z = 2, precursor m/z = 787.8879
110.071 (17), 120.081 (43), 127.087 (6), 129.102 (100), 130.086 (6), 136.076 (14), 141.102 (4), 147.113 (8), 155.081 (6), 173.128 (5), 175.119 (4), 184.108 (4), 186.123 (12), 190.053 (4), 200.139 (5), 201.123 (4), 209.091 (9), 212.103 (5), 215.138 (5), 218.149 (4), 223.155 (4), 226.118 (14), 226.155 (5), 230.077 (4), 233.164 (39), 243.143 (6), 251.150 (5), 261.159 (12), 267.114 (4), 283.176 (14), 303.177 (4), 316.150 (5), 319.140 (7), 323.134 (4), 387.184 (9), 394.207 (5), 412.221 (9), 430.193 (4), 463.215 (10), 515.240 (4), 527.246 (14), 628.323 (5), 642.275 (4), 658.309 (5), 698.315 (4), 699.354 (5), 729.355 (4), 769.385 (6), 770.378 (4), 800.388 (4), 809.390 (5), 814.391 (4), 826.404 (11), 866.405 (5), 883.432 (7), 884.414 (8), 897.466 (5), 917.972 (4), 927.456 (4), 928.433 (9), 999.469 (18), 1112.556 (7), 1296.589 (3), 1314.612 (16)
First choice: FISDIANDALQHCK (almost certain, 99%)
Molecular formula: C68H107N19O22S
Theoretical neutral mass: 1573.7559 Da
Precursor error: +3.4 ppm
Protein's organism: Mus musculus
Neutral mass: 1573.761 Da
Order taken from the database: F1-I2, S3-D4, H12-C13
Marked peaks: [(147.113, "y1"), (387.184, "y3"), (515.240, "y4"), (628.323, "y5"), (699.354, "y6"), (814.391, "y7"), (928.433, "y8"), (999.469, "y9"), (1112.556, "y10"), (1314.612, "y12"), (261.159, "b2"), (463.215, "b4"), (129.102, "y1-H2O"), (130.086, "y1-NH3"), (1296.589, "y12-H2O"), (233.164, "a2"), (316.150, "internal ISD"), (110.071, "H immonium"), (120.081, "F immonium")]

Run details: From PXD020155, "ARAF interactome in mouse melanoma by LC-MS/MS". Derived from Mus musculus. Proteins were subjected to digestion with trypsin. MS/MS on Q Exactive HF-X, fragmentation by HCD.